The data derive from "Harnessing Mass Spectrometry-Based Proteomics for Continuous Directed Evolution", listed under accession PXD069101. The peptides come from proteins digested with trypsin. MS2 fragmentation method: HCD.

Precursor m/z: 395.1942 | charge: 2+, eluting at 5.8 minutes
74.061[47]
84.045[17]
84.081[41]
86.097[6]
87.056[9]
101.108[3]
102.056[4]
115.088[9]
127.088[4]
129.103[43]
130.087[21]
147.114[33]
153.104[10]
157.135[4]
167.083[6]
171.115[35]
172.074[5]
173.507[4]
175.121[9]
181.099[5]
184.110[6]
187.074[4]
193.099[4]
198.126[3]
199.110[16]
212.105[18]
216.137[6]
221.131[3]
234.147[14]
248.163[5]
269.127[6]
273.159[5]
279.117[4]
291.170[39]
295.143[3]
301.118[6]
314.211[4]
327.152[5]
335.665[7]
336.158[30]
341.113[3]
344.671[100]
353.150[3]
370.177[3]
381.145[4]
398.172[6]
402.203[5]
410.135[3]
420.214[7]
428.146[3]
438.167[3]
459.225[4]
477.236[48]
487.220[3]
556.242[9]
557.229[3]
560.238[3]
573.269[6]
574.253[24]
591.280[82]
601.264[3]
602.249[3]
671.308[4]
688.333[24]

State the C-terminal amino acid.
That is lysine (K).

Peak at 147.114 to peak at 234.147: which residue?
The difference is 87.033, which corresponds to serine (S), residue mass 87.032.

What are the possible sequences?
TPNGEGSK
Match probability: 0.99

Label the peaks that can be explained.
ion	m/z
y7 2+	344.671
y6	591.280
y5	477.236
a1	74.061
y1-H2O	129.103
imm(K-NH3)	84.081
y3	291.170
a2	171.115
y1	147.114
y7-NH3 2+	336.158
y7	688.333
y6-NH3	574.253
y1-NH3	130.087
int. PN	212.105
imm(E-H2O)	84.045
b2	199.110
y2	234.147
imm(N)	87.056
b6	556.242
y4	420.214
y7-H2O 2+	335.665
int. NGE	301.118
int. PNGE	398.172
int. PN-CO	184.110
y6-H2O	573.269
int. PNG	269.127
y2-H2O	216.137
y4-H2O	402.203
int. NG	172.074
y3-H2O	273.159
b2-H2O	181.099
y5-H2O	459.225
imm(E)	102.056
int. GE	187.074
y7-NH3	671.308
b3-H2O	295.143
b4	370.177
b4-NH3	353.150
imm(K)	101.108